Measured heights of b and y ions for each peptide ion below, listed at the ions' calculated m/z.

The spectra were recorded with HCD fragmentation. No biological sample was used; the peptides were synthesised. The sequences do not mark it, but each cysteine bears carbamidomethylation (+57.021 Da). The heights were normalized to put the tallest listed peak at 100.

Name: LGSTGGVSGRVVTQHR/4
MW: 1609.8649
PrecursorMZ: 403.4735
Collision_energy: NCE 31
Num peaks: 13
171.11 10 b2
175.12 15 y1
312.18 4 y2
440.24 4 y3
476.78 11 y8 2+
520.29 74 y9 2+
541.28 9 y4
569.83 15 y10 2+
598.34 45 y11 2+
626.85 100 y12 2+
640.35 5 y5
677.37 23 y13 2+
739.42 4 y6

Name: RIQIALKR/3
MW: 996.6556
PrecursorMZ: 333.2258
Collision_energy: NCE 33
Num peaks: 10
175.12 100 y1
199.63 5 b3 2+
270.19 45 b2
303.21 27 y2
398.25 87 b3
416.30 45 y3
487.34 60 y4
511.34 15 b4
582.37 5 b5
600.42 7 y5

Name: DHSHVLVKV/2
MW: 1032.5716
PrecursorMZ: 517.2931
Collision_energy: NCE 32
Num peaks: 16
118.09 7 y1
246.18 93 y2
253.09 58 b2
288.63 16 b5 2+
340.13 12 b3
345.17 24 b6 2+
345.25 13 y3
458.33 6 y4
458.75 16 b8 2+
459.78 12 y8 2+
477.18 39 b4
576.25 85 b5
689.34 100 b6
694.46 9 y6
781.49 31 y7
788.40 71 b7

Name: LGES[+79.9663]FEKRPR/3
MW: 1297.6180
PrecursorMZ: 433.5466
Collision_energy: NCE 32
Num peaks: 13
171.11 40 b2
175.12 43 y1
214.64 3 y3 2+
272.17 69 y2
278.69 100 y4 2+
343.21 25 y5 2+
416.74 69 y6 2+
428.27 15 y3
500.24 16 y7 2+
556.37 29 y4
593.27 55 y9 2+
685.41 9 y5
832.48 8 y6

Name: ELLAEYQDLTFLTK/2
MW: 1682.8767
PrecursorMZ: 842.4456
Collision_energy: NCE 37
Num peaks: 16
147.11 10 y1
243.13 100 b2
248.16 31 y2
356.22 19 b3
361.24 20 y3
427.26 6 b4
508.31 30 y4
556.30 2 b5
609.36 26 y5
722.44 16 y6
837.47 17 y7
965.53 10 y8
1128.59 16 y9
1257.64 7 y10
1328.67 10 y11
1441.76 3 y12